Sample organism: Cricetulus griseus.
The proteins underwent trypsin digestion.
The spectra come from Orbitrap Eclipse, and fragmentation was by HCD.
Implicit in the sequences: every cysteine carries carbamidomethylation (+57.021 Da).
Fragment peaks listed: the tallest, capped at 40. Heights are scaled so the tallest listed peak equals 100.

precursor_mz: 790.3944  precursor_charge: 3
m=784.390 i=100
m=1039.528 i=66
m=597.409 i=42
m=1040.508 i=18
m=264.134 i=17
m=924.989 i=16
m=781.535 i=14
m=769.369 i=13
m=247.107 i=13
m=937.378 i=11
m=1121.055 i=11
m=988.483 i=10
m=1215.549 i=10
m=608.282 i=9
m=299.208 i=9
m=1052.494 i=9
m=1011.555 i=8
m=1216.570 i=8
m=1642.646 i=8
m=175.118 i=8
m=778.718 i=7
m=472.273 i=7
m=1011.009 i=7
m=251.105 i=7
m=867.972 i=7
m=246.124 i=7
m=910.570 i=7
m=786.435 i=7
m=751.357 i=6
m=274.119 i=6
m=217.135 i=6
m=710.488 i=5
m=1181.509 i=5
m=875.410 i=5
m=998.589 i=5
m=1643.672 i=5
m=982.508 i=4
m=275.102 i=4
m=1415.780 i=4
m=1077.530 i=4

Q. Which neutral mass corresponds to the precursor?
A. Multiplying (m/z − 1.00728) by 3 gives a neutral mass of 2368.161 Da.

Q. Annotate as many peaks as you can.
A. y1 +R at 175.12, y5 at 597.41, y5^2+ at 299.21, y6 +L at 710.49, y7 +A at 781.54, y8 +E at 910.57, y12 at 1415.78, y13^2+ +R at 786.44, y14^2+ +Y at 867.97, y15^2+ +N at 924.99, y16^2+ +D at 982.51, y17^2+ +G at 1011.01, y18^2+ +G at 1039.53, y19^2+ +Y at 1121.06, b2-18 at 274.12, b2-17 at 275.10, b8-17 at 937.38, b10-17 at 1181.51, b14-17 at 1642.65, a2 at 264.13, prec-18^3+ at 784.39

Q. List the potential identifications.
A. QYGGDNYRPFCTEALPLLVR - almost certain, 99%

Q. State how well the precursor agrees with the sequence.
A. The m/z should be 790.3951 in theory, so the error is -0.9 ppm.